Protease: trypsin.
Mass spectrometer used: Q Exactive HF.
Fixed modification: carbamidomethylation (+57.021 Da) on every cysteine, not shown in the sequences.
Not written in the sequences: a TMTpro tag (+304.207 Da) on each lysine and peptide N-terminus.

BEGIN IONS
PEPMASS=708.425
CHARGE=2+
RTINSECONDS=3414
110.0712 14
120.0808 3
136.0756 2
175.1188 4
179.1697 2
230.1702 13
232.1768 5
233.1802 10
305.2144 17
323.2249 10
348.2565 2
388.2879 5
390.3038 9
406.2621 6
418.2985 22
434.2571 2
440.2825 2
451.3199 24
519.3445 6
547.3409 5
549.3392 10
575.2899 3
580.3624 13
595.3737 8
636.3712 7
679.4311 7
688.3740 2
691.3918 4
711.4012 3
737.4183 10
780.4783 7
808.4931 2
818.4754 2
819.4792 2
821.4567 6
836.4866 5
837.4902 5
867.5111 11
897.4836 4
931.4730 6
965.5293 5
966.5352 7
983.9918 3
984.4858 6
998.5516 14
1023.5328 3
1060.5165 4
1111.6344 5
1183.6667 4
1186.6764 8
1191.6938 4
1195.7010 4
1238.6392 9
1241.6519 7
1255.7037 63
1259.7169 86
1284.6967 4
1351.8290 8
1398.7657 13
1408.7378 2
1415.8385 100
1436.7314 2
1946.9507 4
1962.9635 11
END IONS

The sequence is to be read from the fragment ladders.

The precursor has m/z 708.425 and charge 2+, which gives a neutral mass of 1414.835 Da.

y ions, from the C-terminus, starting at water plus a proton (19.018):
y1 451.3199: +432.3021 = K(+304.21)
y2 580.3624: +129.0425 = E
y3 679.4311: +99.0687 = V
y4 780.4783: +101.0472 = T
y5 867.5111: +87.0328 = S
y6 998.5516: +131.0405 = M
Gap between the last y ion and the whole peptide (MH+): 417.29 = L/I with the terminal +304.21

The b series goes from the N-terminus, and its starting value is a proton (1.007):
b1 418.2985: +417.2912 = L/I with the terminal +304.21
b2 549.3392: +131.0407 = M
b3 636.3712: +87.0320 = S
b4 737.4183: +101.0471 = T
b5 836.4866: +99.0683 = V
b6 965.5293: +129.0427 = E
Last b ion to whole peptide (MH+, less water): 432.30 = K(+304.21)

This spectrum was matched to LMSTVEK, which has a computed mass of 1414.835 Da. The mass differences alone cannot distinguish L from I.

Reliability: confident, 99%
Fragment assignments: 305.2144: tag ion, 390.3038: a1, 418.2985: b1, 434.2571: y5++, 451.3199: y1, 549.3392: b2, 580.3624: y2, 636.3712: b3, 679.4311: y3, 737.4183: b4, 780.4783: y4, 808.4931: a5, 818.4754: b5-H2O, 836.4866: b5, 867.5111: y5, 965.5293: b6, 998.5516: y6, 1415.8385: p